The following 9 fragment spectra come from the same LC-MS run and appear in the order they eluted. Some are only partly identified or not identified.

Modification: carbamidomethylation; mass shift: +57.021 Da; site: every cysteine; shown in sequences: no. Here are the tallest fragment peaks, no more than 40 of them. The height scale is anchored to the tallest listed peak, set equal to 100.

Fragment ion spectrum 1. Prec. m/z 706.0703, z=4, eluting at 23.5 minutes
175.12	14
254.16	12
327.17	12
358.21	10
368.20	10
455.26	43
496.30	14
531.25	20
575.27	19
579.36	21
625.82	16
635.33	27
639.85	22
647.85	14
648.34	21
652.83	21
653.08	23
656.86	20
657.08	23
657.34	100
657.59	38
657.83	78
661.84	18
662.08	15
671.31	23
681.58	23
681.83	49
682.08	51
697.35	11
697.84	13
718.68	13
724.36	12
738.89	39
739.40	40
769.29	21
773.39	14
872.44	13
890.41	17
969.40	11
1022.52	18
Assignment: RPNKQEES[Phospho]ES[Phospho]PVDRPLTENPPNK
Chance of being right: 0.85
Elemental formula: C111H183N35O47P2 | Mass error: +1.4 ppm | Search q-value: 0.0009
Assignments: 254.16 = b2; 358.21 = y3; 368.20 = b3; 455.26 = y4; 496.30 = b4; 681.58 = parent-H3PO4++++; 681.83 = parent-H3PO4++++ isotope; 682.08 = parent-H3PO4++++ 2nd isotope; 738.89 = y13++; 739.40 = y13++ isotope

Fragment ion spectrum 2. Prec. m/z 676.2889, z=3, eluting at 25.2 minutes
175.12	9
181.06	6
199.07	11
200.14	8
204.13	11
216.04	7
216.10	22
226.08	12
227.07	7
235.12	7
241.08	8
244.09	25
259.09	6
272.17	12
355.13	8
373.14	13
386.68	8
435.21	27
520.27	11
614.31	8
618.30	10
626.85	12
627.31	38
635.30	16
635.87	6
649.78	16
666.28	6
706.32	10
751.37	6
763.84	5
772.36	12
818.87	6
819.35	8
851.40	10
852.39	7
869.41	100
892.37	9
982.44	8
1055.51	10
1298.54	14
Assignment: NEEENIY[Phospho]SVPHDSTQGK
Chance of being right: 0.99
Elemental formula: C81H124N23O36P | Mass error: +6.5 ppm | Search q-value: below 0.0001
Assignments: 204.13 = y2; 216.04 = immonium Y(ph); 216.10 = a2; 226.08 = b2-H2O; 227.07 = b2-NH3; 235.12 = internal PH; 241.08 = internal EE-H2O; 244.09 = b2; 259.09 = internal EE; 355.13 = b3-H2O; 373.14 = b3; 386.68 = y7++; 435.21 = y8++; 520.27 = y5; 635.30 = y6; 649.78 = y11++; 666.28 = internal PHDSTQ; 706.32 = y12++; 772.36 = y7; 819.35 = y14-NH3++; 851.40 = y8-H2O; 852.39 = y8-NH3; 869.41 = y8; 892.37 = y15++; 1055.51 = y10; 1298.54 = y11

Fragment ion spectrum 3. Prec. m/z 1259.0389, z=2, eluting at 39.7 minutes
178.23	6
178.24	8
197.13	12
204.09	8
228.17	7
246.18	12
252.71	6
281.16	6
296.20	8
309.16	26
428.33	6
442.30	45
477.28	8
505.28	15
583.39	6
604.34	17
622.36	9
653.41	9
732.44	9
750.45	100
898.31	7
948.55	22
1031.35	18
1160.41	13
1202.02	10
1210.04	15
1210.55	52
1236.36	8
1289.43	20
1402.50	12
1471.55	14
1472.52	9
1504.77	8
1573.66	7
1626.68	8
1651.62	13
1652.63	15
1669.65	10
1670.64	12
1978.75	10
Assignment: SNSQCDSHDEEIS[Phospho]PTPPNPVVK
Chance of being right: 0.85
Elemental formula: C100H158N29O43PS | Mass error: +4.2 ppm | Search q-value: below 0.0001
Assignments: 197.13 = internal PV; 228.17 = y2-H2O; 246.18 = y2; 296.20 = internal PVV; 309.16 = internal PPN; 442.30 = y4; 505.28 = internal PPNPV; 604.34 = internal PPNPVV; 653.41 = y6; 750.45 = y7; 898.31 = b8-H2O; 948.55 = y9; 1031.35 = b9; 1160.41 = b10; 1210.04 = parent-H3PO4++; 1289.43 = b11; 1402.50 = b12; 1471.55 = b13-H3PO4; 1669.65 = b15-H3PO4; 1670.64 = b15-H3PO4 isotope

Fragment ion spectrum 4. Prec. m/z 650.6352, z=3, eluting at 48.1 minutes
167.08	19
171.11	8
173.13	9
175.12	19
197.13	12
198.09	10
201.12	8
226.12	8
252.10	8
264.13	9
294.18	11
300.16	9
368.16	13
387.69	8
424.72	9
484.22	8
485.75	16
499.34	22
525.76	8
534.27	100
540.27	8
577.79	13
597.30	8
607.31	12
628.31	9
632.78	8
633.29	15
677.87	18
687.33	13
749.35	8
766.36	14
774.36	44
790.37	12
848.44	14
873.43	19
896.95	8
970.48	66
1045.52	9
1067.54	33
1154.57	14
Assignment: S[Phospho]ASQGALTSPPVSFNNHR
Chance of being right: 0.55
Could also be: SAS[Phospho]QGALTSPPVSFNNHR (0.40)
These differ only in where the modification sits.
Assignments for the leading candidate: 175.12 = y1; 197.13 = internal PV; 294.18 = internal PPV; 387.69 = y6++; 484.22 = b6-H3PO4; 485.75 = y8++; 525.76 = y9-NH3++; 534.27 = y9++; 540.27 = y4; 577.79 = y10++; 597.30 = b7-H3PO4; 628.31 = y11++; 687.33 = y5; 774.36 = y6; 873.43 = y7; 970.48 = y8; 1067.54 = y9; 1154.57 = y10

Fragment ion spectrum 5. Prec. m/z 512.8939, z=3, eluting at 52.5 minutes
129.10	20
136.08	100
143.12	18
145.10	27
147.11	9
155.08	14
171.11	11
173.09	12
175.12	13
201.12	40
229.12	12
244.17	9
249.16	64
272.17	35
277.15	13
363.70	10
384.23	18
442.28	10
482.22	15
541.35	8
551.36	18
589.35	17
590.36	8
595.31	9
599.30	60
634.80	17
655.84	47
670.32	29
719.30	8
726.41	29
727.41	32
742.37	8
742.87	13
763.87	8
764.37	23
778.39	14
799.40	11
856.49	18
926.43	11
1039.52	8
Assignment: VAFRGS[Phospho]DEIFCR
Chance of being right: 0.90
Elemental formula: C63H98N19O22PS | Mass error: +0.4 ppm | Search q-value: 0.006
Assignments: 143.12 = a2; 171.11 = b2; 175.12 = y1; 482.22 = y3; 595.31 = y4; 634.80 = y10-H3PO4++; 670.32 = y11-H3PO4++; 719.30 = y11++

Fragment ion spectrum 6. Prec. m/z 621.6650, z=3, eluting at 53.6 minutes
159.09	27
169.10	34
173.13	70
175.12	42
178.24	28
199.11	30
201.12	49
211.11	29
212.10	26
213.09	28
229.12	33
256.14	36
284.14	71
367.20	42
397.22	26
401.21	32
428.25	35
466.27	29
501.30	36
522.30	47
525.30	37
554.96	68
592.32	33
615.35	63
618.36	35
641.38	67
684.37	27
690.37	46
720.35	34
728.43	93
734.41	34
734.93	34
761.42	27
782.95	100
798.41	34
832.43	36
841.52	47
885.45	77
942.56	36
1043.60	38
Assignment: VTPWLAQASKLS[Phospho]PEKK
Chance of being right: 0.65
Could also be: VTPWLAQAS[Phospho]KLSPEKK (0.25)
These differ only in where the modification sits.
Assignments for the leading candidate: 159.09 = immonium W; 173.13 = a2; 201.12 = b2; 397.22 = internal PWL; 501.30 = y4; 554.96 = y14+++; 641.38 = y12-H3PO4++; 690.37 = y12++; 734.41 = y13-H3PO4++; 782.95 = y14-H3PO4++
Likely interfering peptide: TPTTILLTPER, charge 2, m/z 621.36; its peaks: 175.12 = y1; 199.11 = b2; 401.21 = y3; 615.35 = y5; 728.43 = y6; 841.52 = y7; 942.56 = y8; 1043.60 = y9

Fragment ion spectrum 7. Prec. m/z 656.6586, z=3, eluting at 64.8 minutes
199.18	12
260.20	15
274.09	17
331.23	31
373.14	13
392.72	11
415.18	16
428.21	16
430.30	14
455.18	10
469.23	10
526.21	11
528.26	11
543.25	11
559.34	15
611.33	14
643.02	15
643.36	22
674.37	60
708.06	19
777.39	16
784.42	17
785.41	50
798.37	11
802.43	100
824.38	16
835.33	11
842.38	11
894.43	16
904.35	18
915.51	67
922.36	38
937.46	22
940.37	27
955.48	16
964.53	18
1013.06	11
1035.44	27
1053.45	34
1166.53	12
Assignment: KETS[Phospho]PETSLIQDEVALK
Chance of being right: 0.85
Could also be: KET[Phospho]SPETSLIQDEVALK (0.15)
These differ only in where the modification sits.
Elemental formula: C81H139N20O34P | Mass error: +2.0 ppm
Assignments for the leading candidate: 260.20 = y2; 331.23 = y3; 373.14 = internal QDE; 392.72 = y7-H2O++; 415.18 = internal PETS; 428.21 = b4-H3PO4; 430.30 = y4; 528.26 = internal PETSL; 559.34 = y5; 674.37 = y6; 784.42 = y7-H2O; 785.41 = y7-NH3; 802.43 = y7; 835.33 = b7-H2O; 842.38 = b8-H3PO4; 915.51 = y8; 922.36 = b8-H2O; 940.37 = b8; 955.48 = b9-H3PO4; 1035.44 = b9-H2O; 1053.45 = b9; 1166.53 = b10

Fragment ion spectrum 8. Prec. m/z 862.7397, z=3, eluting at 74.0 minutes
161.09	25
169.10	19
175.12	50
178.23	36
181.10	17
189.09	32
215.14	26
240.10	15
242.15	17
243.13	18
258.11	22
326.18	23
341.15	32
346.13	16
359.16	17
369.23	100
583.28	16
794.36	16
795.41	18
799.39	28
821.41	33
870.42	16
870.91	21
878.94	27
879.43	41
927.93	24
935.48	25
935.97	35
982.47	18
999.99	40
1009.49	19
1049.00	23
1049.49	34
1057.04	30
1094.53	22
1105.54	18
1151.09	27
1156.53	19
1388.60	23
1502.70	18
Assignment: TSSTLEIDTEDLISTSSRNS[Phospho]PPR
Chance of being right: 0.45
Could also be: TSSTLEIDTEDLIS[Phospho]TSSRNSPPR (0.10); TSSTLEIDTEDLISTSS[Phospho]RNSPPR (0.10); TSSTLEIDTEDLISTS[Phospho]SRNSPPR (0.10)
These differ only in where the modification sits.
Assignments for the leading candidate: 161.09 = a2; 175.12 = y1; 189.09 = b2; 215.14 = internal TL; 243.13 = internal LE; 258.11 = b3-H2O; 346.13 = internal DTE; 359.16 = b4-H2O; 369.23 = y3; 795.41 = y7-H3PO4; 821.41 = y15-H3PO4++; 870.42 = y15++; 878.94 = y16-H3PO4++; 927.93 = y16++; 935.48 = y17-H3PO4++; 999.99 = y18-H3PO4++; 1049.00 = y18++; 1049.49 = y18++ isotope; 1105.54 = y19++

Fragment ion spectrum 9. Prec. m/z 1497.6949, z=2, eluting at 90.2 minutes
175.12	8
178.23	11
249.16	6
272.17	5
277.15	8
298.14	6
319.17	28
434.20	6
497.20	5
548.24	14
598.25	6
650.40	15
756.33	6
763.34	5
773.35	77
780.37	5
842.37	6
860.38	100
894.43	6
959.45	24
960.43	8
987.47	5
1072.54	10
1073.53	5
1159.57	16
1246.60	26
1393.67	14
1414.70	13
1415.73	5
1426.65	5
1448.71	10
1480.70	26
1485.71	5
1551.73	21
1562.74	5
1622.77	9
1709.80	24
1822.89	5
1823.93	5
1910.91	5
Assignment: IYIDS[Phospho]PTNTSISAASFSSLVSPQGGDGSR
Chance of being right: 0.75
Could also be: IYIDSPT[Phospho]NTSISAASFSSLVSPQGGDGSR (0.10); IYIDSPTNT[Phospho]SISAASFSSLVSPQGGDGSR (0.10); IYIDSPTNTS[Phospho]ISAASFSSLVSPQGGDGSR (0.05)
These differ only in where the modification sits.
Assignments for the leading candidate: 175.12 = y1; 249.16 = a2; 277.15 = b2; 319.17 = y3; 434.20 = y4; 548.24 = y6; 756.33 = y8-NH3; 773.35 = y8; 842.37 = y9-H2O; 860.38 = y9; 959.45 = y10; 987.47 = b9-H3PO4; 1072.54 = y11; 1159.57 = y12; 1246.60 = y13; 1393.67 = y14; 1448.71 = parent-H3PO4++; 1480.70 = y15; 1551.73 = y16; 1622.77 = y17; 1709.80 = y18; 1822.89 = y19

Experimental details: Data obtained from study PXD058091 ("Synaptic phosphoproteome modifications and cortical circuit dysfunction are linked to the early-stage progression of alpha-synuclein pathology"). Organism: Mus musculus. Mice were injected in the cortex or striatum with mouse alpha-synuclein preformed fibrils (PFFs) or monomeric alpha-synuclein as control to model early synucleinopathy. Phosphoproteomics of sensorimotor cortex homogenates 3 months post-injection compares PFF- versus monomer-injected animals for each injection site. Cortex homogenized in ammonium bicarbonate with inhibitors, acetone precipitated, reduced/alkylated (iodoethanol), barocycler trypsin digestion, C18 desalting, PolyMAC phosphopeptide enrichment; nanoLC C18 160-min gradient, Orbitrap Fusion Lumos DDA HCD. Recorded for this sample: strain: C57; material: sensorimotor cortex homogenate; treatment: monomeric alpha-synuclein (control); time: 3 months post-injection; extract: phosphopeptide enrichment (PolyMAC). Proteins were subjected to digestion with trypsin. Peptides were fragmented with HCD and the spectra were recorded on Orbitrap Fusion Lumos.